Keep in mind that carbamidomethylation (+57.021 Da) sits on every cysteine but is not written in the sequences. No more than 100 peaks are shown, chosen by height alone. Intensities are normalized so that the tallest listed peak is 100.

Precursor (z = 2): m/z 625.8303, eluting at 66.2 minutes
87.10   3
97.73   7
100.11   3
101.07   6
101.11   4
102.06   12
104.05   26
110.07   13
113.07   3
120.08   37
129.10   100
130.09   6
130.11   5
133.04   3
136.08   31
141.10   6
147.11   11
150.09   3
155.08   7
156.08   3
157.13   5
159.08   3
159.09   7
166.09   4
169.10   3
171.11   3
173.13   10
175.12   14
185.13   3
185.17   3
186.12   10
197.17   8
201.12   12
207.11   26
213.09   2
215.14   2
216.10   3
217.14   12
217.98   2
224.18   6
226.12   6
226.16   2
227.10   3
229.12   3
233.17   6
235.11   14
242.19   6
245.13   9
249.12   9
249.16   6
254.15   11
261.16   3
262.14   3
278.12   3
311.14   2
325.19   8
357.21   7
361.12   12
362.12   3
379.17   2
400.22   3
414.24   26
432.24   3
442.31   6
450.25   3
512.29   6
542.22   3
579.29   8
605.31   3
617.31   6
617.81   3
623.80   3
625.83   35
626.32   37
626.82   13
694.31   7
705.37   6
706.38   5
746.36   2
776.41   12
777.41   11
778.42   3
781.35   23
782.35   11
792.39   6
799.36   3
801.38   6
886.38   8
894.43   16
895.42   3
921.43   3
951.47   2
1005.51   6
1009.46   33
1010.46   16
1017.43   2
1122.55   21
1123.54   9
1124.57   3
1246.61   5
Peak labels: 175.12 -> y1, 450.25 -> y3, 579.29 -> y4, 694.31 -> y5, 781.35 -> y6, 894.43 -> y7, 1009.46 -> y8, 1122.55 -> y9, 242.19 -> b2, 357.21 -> b3, 432.24 -> y3-H2O, 224.18 -> b2-H2O, 101.11 -> a1, 617.31 -> parent-NH3^2, 625.83 -> parent^2, 101.07 -> imm Q, 102.06 -> imm E, 120.08 -> imm F, 617.81 -> parent-NH3^2 isotope, 626.32 -> parent^2 isotope, 782.35 -> y6 isotope, 1010.46 -> y8 isotope
Potential peptides:
- KLDISDEFQR (confident)
Mods: none
Chemical formula: C54H87N15O19
Precursor error: +12.6 ppm
Share of listed intensity explained: 34%
Source protein: Uncharacterized protein (NEMVEDRAFT_v1g158412, A7RGP8)
Observed mass: 1249.646 Da

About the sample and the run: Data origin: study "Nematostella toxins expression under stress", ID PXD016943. This one is from Nematostella vectensis. The study asks how abiotic stress affects venom (toxin) production in the sea anemone Nematostella vectensis from populations along a latitudinal cline. For proteomics, female polyps from a Massachusetts and a North Carolina population were exposed to a combined stress (heat, salinity, UV) or kept at control conditions, and their proteomes were compared by label-free quantification, with control and stress samples run in pairs and technical triplicates. The digestion used trypsin. MS/MS on Q Exactive, fragmentation by HCD.